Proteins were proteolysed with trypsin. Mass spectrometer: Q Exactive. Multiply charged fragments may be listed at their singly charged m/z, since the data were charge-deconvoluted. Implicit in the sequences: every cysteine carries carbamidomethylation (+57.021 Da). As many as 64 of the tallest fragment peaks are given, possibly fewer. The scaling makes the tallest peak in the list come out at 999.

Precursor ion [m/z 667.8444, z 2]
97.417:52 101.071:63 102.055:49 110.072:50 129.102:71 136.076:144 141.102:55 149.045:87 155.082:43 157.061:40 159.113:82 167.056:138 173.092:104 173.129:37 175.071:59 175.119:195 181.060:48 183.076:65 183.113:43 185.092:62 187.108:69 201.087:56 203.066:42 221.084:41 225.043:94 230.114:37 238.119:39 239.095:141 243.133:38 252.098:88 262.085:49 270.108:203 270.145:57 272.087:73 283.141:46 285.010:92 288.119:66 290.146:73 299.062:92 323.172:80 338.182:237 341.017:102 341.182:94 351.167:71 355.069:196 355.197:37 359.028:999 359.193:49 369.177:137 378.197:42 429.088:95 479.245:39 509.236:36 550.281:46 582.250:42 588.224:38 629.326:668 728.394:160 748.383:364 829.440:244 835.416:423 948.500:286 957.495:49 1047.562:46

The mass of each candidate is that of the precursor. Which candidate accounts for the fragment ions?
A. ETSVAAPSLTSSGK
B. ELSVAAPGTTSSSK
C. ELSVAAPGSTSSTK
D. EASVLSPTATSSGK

Which one? D, EASVLSPTATSSGK. Matched b and y ions by option: 3 for A, 2 for B, 2 for C and 10 for D.

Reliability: 0.99
Peak identities: 102.06 (a1); 129.10 (y1-H2O); 173.09 (a2); 183.08 (b2-H2O); 187.11 (y2-NH3); 201.09 (b2); 270.11 (b3-H2O); 270.15 (int. PTA); 288.12 (b3); 369.18 (b4-H2O); 378.20 (y4); 479.25 (y5); 550.28 (y6); 748.38 (y8); 835.42 (y9); 948.50 (y10); 957.50 (b10); 1047.56 (y11)